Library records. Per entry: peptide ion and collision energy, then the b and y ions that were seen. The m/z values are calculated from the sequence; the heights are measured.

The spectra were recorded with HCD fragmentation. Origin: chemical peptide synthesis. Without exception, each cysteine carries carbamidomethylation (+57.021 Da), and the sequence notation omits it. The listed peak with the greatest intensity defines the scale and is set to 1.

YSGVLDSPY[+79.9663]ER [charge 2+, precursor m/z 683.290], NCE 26
175.119 (0.07) y1, 251.103 (0.15) b2, 308.124 (0.22) b3, 407.193 (0.30) b4, 480.197 (0.08) y7++
520.277 (0.12) b5, 529.731 (0.01) y8++, 558.242 (0.08) y9++, 601.758 (0.07) y10++, 635.304 (0.10) b6
644.244 (0.33) y4, 722.336 (0.02) b7, 731.276 (0.70) y5, 846.303 (0.79) y6, 959.387 (1.00) y7
1058.455 (0.06) y8, 1115.477 (0.20) y9, 1202.509 (0.06) y10

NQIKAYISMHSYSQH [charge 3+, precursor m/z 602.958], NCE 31
156.077 (1.00) y1, 243.109 (0.51) b2, 284.135 (0.02) y2, 356.193 (0.13) b3, 371.167 (0.09) y3
379.664 (0.18) y6++, 445.185 (0.04) y7++, 459.756 (0.01) b8++, 488.701 (0.06) y8++, 534.231 (0.06) y4
545.243 (0.05) y9++, 555.325 (0.03) b5, 593.805 (0.06) b10++, 621.263 (0.23) y5, 626.774 (0.07) y10++
637.322 (0.05) b11++, 662.293 (0.17) y11++, 718.853 (0.03) b12++, 726.340 (0.19) y12++, 758.322 (0.11) y6
762.369 (0.04) b13++, 782.882 (0.14) y13++, 826.398 (0.04) b14++, 918.504 (0.03) b8, 976.394 (0.10) y8
1049.545 (0.07) b9, 1089.478 (0.02) y9, 1252.542 (0.02) y10, 1323.579 (0.03) y11

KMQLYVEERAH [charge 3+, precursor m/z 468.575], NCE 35
156.077 (0.45) y1, 192.111 (0.02) y3++, 227.114 (0.07) y2, 256.632 (0.15) y4++, 260.143 (0.07) b2
321.154 (0.06) y5++, 370.688 (0.11) y6++, 383.215 (0.12) y3, 388.201 (0.17) b3, 452.220 (0.08) y7++
501.285 (0.36) b4, 508.762 (0.03) y8++, 512.258 (0.49) y4, 572.791 (0.03) y9++, 589.305 (0.06) b9++
624.824 (0.01) b10++, 638.311 (0.03) y10++, 641.300 (1.00) y5, 664.349 (0.20) b5, 740.369 (0.51) y6
763.417 (0.02) b6, 903.432 (0.33) y7, 1016.516 (0.15) y8

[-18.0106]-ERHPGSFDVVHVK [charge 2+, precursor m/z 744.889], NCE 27
147.113 (0.03) y1, 246.181 (0.13) y2, 268.140 (0.15) b2, 383.240 (0.22) y3, 405.199 (0.07) b3
454.704 (0.04) b8++, 482.309 (0.04) y4, 504.238 (0.08) b9++, 553.773 (0.09) b10++, 581.377 (0.13) y5
611.322 (0.03) y11++, 622.302 (1.00) b11++, 671.836 (0.50) b12++, 696.404 (0.01) y6, 793.374 (0.01) b7
908.401 (0.20) b8, 987.526 (0.01) y9, 1007.469 (0.08) b9, 1084.579 (0.06) y10, 1106.538 (0.38) b10
1221.637 (0.06) y11, 1243.597 (0.09) b11

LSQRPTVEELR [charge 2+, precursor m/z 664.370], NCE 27
175.119 (0.28) y1, 201.123 (0.02) b2, 288.203 (1.00) y2, 417.246 (0.15) y3, 485.283 (0.20) b4
520.772 (0.05) b9++, 546.288 (0.03) y4, 564.312 (0.05) y9++, 607.828 (0.03) y10++, 645.357 (0.02) y5
746.404 (0.02) y6, 782.452 (0.05) b7, 843.457 (0.42) y7, 911.495 (0.19) b8, 1040.537 (0.87) b9
1153.621 (0.17) b10

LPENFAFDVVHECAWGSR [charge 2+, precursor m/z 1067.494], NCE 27
175.119 (0.06) y1, 211.144 (0.08) b2, 319.172 (0.25) y3, 454.230 (0.08) b4, 505.252 (0.08) y4
576.289 (0.15) y5, 601.298 (0.18) b5, 672.335 (0.24) b6, 736.320 (0.26) y6, 819.404 (0.15) b7
840.883 (0.07) y14++, 865.362 (0.34) y7, 897.904 (0.25) y15++, 934.430 (0.19) b8, 962.426 (0.17) y16++
1002.421 (1.00) y8, 1010.952 (0.75) y17++, 1033.499 (0.15) b9, 1101.489 (0.64) y9, 1132.567 (0.16) b10
1200.558 (0.35) y10, 1269.626 (0.15) b11, 1315.585 (0.46) y11, 1398.669 (0.09) b12, 1462.653 (0.54) y12
1533.690 (0.39) y13, 1680.759 (0.08) y14

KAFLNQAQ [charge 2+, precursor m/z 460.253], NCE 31
147.076 (1.00) y1, 200.139 (0.07) b2, 218.114 (0.25) y2, 287.671 (0.15) b5++, 347.208 (0.20) b3
351.700 (0.07) b6++, 460.215 (0.18) y4, 460.292 (0.31) b4, 574.335 (0.13) b5, 702.393 (0.26) b6
773.430 (0.19) b7

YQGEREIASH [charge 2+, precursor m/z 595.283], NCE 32
156.077 (1.00) y1, 243.109 (0.26) y2, 292.129 (0.10) b2, 314.146 (0.12) y3, 513.752 (0.13) y9++
763.337 (0.10) b6, 876.421 (0.14) b7, 898.438 (0.38) y8, 947.458 (0.35) b8, 1034.490 (0.53) b9

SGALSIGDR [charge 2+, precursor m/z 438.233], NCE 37
145.061 (0.60) b2, 175.119 (0.45) y1, 216.098 (0.47) b3, 290.146 (0.02) y2, 329.182 (0.02) b4
347.167 (0.26) y3, 460.251 (0.28) y4, 547.283 (1.00) y5, 660.367 (0.33) y6, 731.405 (0.09) y7
788.426 (0.04) y8

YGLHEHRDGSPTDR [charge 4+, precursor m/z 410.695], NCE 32
175.119 (1.00) y1, 221.092 (0.14) b2, 244.627 (0.32) y4++, 290.146 (0.43) y2, 374.167 (0.06) y7++
391.194 (0.78) y3, 436.201 (0.67) y11+++, 452.218 (0.08) y8++, 471.235 (0.10) b4, 488.246 (0.37) y4
492.903 (0.24) y13+++, 504.736 (0.14) b8++, 520.747 (0.42) y9++, 533.247 (0.20) b9++, 576.763 (0.21) b10++
585.268 (0.47) y10++, 632.300 (0.97) y6, 653.798 (0.34) y11++, 747.327 (0.11) y7

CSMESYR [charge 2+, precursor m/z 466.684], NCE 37
175.119 (0.59) y1, 248.070 (0.24) b2, 338.182 (0.16) y2, 379.110 (0.05) b3, 425.214 (0.71) y3
554.257 (0.85) y4, 685.297 (1.00) y5, 772.329 (0.77) y6

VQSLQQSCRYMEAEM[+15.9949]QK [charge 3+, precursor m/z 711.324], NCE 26
228.134 (0.27) b2, 315.166 (0.05) b3, 422.207 (0.02) y3, 601.271 (0.02) y9++, 622.286 (0.03) y5
681.286 (0.02) y10++, 724.802 (0.08) y11++, 751.329 (0.04) y6, 788.831 (0.11) y12++, 852.861 (0.15) y13++
882.370 (0.02) y7, 909.403 (0.11) y14++, 952.919 (1.00) y15++, 1016.948 (0.06) y16++